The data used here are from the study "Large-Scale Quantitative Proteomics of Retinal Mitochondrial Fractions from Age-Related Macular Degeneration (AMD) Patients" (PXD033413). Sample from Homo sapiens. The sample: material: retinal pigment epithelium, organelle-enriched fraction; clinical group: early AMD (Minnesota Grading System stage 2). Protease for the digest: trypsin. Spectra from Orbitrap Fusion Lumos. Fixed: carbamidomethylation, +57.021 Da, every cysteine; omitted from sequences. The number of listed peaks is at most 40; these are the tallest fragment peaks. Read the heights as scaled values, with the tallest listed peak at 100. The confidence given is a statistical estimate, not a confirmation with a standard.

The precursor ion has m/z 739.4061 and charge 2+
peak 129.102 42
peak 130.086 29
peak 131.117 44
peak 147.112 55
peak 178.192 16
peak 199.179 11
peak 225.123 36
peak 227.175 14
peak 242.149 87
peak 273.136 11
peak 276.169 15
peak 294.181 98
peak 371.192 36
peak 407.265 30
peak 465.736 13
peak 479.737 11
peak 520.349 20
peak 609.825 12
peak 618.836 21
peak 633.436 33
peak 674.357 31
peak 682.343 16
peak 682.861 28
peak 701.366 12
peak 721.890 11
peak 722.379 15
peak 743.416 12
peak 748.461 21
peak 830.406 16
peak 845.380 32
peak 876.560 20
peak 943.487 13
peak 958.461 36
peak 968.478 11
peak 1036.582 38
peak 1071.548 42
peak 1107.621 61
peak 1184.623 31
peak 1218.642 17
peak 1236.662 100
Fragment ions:
ion	m/z
y1 +K	147.112
y2 +F	294.181
y3 +L	407.265
y4 +L	520.349
y5 +I	633.436
y6 +D	748.461
y7 +K	876.560
y8 +C	1036.582
y9 +A	1107.621
y10 +E	1236.662
y10(2+)	618.836
y11(2+) +Q	682.861
b2 +LQ	242.149
b3 +E	371.192
b7	845.380
b8 +I	958.461
b8(2+)	479.737
b9 +L	1071.548
b10 +L	1184.623
y1-H2O	129.102
y1-NH3	130.086
y2-H2O	276.169
y10-H2O	1218.642
y10-H2O(2+)	609.825
y11-NH3(2+)	674.357
b2-NH3	225.123
internal-IL-CO	199.179
internal-IL	227.175
Suggested sequence: LQEACKDILLFK (very high, 99%)
Modifications: only the fixed ones; Matched intensity: 84%; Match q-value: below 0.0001; Precursor neutral mass: 1476.798 Da; Order not fixed by the main ion series: none